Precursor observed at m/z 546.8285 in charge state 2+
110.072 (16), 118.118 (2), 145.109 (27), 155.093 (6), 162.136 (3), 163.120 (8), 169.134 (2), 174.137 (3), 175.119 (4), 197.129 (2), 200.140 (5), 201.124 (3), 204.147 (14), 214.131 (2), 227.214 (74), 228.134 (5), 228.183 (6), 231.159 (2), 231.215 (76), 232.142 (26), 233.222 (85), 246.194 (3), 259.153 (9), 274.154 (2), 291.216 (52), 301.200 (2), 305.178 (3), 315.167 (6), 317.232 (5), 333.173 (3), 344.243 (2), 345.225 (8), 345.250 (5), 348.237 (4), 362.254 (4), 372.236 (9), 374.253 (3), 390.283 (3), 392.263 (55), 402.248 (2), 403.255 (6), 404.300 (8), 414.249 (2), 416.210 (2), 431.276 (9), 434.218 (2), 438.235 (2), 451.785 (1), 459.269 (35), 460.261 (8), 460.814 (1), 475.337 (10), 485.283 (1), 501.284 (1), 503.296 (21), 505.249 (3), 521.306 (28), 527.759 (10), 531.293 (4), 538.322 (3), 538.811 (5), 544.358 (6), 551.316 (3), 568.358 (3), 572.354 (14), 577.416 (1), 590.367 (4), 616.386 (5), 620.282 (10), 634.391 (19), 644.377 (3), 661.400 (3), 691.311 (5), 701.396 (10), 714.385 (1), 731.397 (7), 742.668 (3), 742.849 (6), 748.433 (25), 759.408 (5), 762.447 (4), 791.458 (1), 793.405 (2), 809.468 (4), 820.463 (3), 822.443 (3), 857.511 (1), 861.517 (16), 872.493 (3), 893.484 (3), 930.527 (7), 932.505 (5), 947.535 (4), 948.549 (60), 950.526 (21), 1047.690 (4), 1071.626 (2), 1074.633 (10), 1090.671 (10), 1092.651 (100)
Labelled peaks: precursor+ 1092.651; y2+ 392.263; y1+ 291.216; b3+ 459.269; y3+ 521.306; tag ion 145.109; b1+ 232.142; y5+ 748.433; y3-H2O+ 503.296; y4+ 634.391; y6+ 861.517; a1+ 204.147; b4+ 572.354; b5+ 701.396; a3+ 431.276; b2+ 345.225; a4+ 544.358; y4-H2O+ 616.386; a2+ 317.232; y2-H2O+ 374.253
Top candidate: [iTRAQ4plex]-SLNIETK[iTRAQ4plex], 99%
Modifications: an iTRAQ 4-plex tag on the N-terminus and an iTRAQ 4-plex tag on K7
Chemical formula: C42[13C]6H85N11[15N]2O15
Monoisotopic mass: 1091.6430 Da
Cleavages seen: 6 of 6
Protein match: Large ribosomal subunit protein uL10 (rplJ, Q5F5R3)
Protein positions: 2-8
Organism: Neisseria gonorrhoeae
Observed mass: 1091.642 Da
Residues whose order the peaks leave open: none
Apparently also in the isolation window: [iTRAQ4plex]-GMTADALK[iTRAQ4plex], charge 2, m/z 547.81; its peaks: b2+ 333.173; y2+ 404.300; b3+ 434.218; y3+ 475.337; y4+ 590.367; b5+ 620.282; y5+ 661.400; y6+ 762.447; y7+ 893.484

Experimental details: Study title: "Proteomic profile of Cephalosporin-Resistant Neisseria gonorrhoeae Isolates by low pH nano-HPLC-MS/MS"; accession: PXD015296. Species of origin: Neisseria gonorrhoeae. Recorded for this sample: material: cells; medium: GC agar; time: 20 h growth; extract: whole-cell lysate, tryptic peptides; itraq channels: reference strain ATCC 49226 (114) and three cephalosporin-resistant clinical isolates (115, 116, 117). Digest: trypsin. Data acquired on Q Exactive.